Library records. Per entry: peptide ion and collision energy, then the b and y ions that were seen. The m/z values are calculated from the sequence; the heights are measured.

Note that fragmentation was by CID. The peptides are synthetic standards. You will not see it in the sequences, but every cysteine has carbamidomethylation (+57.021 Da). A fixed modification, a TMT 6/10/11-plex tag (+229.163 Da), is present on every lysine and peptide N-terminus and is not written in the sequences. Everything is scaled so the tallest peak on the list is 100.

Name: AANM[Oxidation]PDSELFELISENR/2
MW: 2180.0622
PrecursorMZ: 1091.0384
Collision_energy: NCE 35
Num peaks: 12
486.287 22 b3+
505.237 11 y4+
633.323 11 b4+
731.405 22 y6+
845.402 33 b6+
1007.516 11 y8+
1061.477 22 b8+
1120.600 11 y9+
1336.674 100 y11+
1450.672 11 b11+
1548.754 56 y13+
1676.840 11 b13+

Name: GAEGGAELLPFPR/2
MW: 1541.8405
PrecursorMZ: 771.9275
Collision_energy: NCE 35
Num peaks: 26
272.172 7 y2+
287.192 9 b1+
358.229 13 b2+
419.240 2 y3+
487.271 33 b3+
500.285 3 y9++
516.293 50 y4+
528.795 1 y10++
544.293 9 b4+
601.314 14 b5+
628.835 1 y12++
629.377 18 y5+
672.351 26 b6+
742.461 66 y6+
801.394 87 b7+
871.504 9 y7+
914.478 82 b8+
942.541 7 y8+
999.562 21 y9+
1027.562 100 b9+
1056.584 61 y10+
1124.615 3 b10+
1185.626 18 y11+
1256.663 10 y12+
1271.683 18 b11+
1368.736 6 b12+

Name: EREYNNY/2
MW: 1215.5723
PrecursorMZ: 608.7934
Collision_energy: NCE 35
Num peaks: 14
182.081 2 y1+
296.124 7 y2+
359.213 20 b1+
404.214 9 b4++
410.167 2 y3+
461.235 53 b5++
515.314 12 b2+
518.256 100 b6++
573.230 4 y4+
644.357 15 b3+
807.420 11 b4+
858.374 25 y6+
921.463 20 b5+
1035.506 9 b6+

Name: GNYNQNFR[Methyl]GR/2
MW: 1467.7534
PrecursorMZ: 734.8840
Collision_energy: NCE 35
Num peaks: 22
232.140 4 y2+
287.192 6 b1+
332.188 7 y5++
396.217 8 y6++
401.235 24 b2+
402.257 13 y3+
549.326 20 y4+
564.298 34 b3+
591.792 15 y9++
619.317 40 b8++
647.828 55 b9++
663.369 12 y5+
678.341 100 b4+
791.427 20 y6+
806.399 39 b5+
905.470 22 y7+
920.442 37 b6+
1067.511 20 b7+
1068.533 21 y8+
1182.576 14 y9+
1237.628 17 b8+
1294.649 32 b9+

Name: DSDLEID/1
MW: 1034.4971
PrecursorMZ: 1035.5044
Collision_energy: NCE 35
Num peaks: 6
345.197 5 b1+
432.229 3 b2+
547.256 53 b3+
660.340 19 b4+
789.383 100 b5+
902.467 62 b6+

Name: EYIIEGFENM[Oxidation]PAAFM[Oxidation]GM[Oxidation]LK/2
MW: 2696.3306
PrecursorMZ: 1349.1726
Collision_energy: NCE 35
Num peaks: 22
489.360 8 y2+
522.276 31 b2+
635.360 62 b3+
636.395 15 y3+
693.417 8 y4+
748.444 54 b4+
840.452 8 y5+
877.487 100 b5+
934.508 31 b6+
987.521 15 y6+
1058.558 15 y7+
1081.577 46 b7+
1210.619 62 b8+
1226.647 62 y9+
1324.662 46 b9+
1471.698 62 b10+
1487.726 15 y11+
1616.768 8 y12+
1639.787 15 b12+
1710.825 15 b13+
1820.858 23 y14+
1857.893 8 b14+

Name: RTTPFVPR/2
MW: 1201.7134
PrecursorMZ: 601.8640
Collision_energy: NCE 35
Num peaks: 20
175.119 59 y1+
272.172 55 y2+
308.184 9 y5++
343.213 27 b4++
358.708 27 y6++
371.240 9 y3+
386.271 50 b1+
409.232 18 y7++
416.748 73 b5++
466.282 73 b6++
487.319 82 b2+
514.808 77 b7++
518.309 27 y4+
615.361 45 y5+
685.419 14 b4+
716.409 41 y6+
817.457 100 y7+
832.488 32 b5+
931.556 91 b6+
1028.609 86 b7+

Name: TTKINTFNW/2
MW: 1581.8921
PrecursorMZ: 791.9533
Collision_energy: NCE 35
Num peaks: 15
319.140 1 y2+
331.218 2 b1+
432.266 1 b2+
451.807 2 b4++
508.829 6 b5++
559.353 10 b6++
632.887 12 b7++
681.299 5 y5+
689.908 100 b8++
902.608 4 b4+
1016.650 3 b5+
1117.698 2 b6+
1151.641 2 y7+
1252.689 2 y8+
1264.767 2 b7+

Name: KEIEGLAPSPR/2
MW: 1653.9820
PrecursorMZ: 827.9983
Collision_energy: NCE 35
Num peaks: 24
272.172 3 y2+
359.204 1 y3+
456.257 20 y4+
508.313 10 b5++
527.294 15 y5+
564.855 13 b6++
587.428 26 b1+
600.374 27 b7++
640.378 2 y6+
648.900 5 b8++
692.416 12 b9++
697.399 100 y7+
716.471 40 b2+
740.942 9 b10++
829.555 6 b3+
939.526 33 y9+
958.597 71 b4+
1015.619 10 b5+
1068.568 30 y10+
1128.703 33 b6+
1199.740 68 b7+
1296.793 1 b8+
1383.825 10 b9+
1480.878 9 b10+

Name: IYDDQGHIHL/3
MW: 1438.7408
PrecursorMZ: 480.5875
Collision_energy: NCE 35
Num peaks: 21
260.156 10 y4++
269.161 10 y2+
288.666 6 y5++
343.254 28 b1+
352.696 20 y6++
382.245 11 y3+
410.209 37 y7++
467.723 3 y8++
506.318 13 b2+
519.304 7 y4+
529.759 25 b7++
549.254 3 y9++
576.325 32 y5+
586.301 27 b8++
621.345 41 b3+
654.830 100 b9++
704.384 17 y6+
736.371 59 b4+
864.430 4 b5+
921.452 3 b6+
1171.594 2 b8+